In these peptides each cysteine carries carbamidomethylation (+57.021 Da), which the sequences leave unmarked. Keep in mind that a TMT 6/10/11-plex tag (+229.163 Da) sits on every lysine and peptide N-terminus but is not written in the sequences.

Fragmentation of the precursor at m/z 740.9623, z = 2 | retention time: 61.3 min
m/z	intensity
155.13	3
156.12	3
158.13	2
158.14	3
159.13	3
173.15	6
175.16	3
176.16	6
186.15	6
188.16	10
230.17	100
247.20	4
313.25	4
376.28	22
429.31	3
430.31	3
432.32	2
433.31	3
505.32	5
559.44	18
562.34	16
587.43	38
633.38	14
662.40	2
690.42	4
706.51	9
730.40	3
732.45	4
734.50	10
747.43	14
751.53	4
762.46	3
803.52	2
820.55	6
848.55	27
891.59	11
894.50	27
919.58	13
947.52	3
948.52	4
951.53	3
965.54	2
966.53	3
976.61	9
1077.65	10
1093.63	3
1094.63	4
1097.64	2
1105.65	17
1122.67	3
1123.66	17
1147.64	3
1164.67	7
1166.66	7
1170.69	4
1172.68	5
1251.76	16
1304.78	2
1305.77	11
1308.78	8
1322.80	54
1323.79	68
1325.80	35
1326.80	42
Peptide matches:
1) KFNAGEK, very high
PTMs: only the fixed ones; Formula: C59[13C]12H116N13[15N]3O17; Precursor error: +5.6 ppm; Share of listed intensity explained: 49%; Bond coverage: 6 of 6; From protein: Elongation factor P (efp, B8FQ76); Protein positions: 53-59; Species: Desulfitobacterium hafniense; Stretches of unproven order: none
Interpreted peaks:
230.17 → cleaved tag
376.28 → y_1
505.32 → y_2
559.44 → a_1
562.34 → y_3
587.43 → b_1
633.38 → y_4
706.51 → a_2
730.40 → y_5-NH3
732.45 → prec-NH3^2
734.50 → b_2
747.43 → y_5
820.55 → a_3
848.55 → b_3
891.59 → a_4
894.50 → y_6
919.58 → b_4
976.61 → b_5
1077.65 → a_6
1105.65 → b_6

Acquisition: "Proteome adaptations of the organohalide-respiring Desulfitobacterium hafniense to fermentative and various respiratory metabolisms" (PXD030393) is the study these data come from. Sample organism: Desulfitobacterium hafniense DCB-2. Sample conditions: strain: DCB-2; material: cells; extract: OFF-Gel peptide fraction; fraction: 11. For digestion, trypsin was used. Acquired on Orbitrap Fusion Lumos with HCD.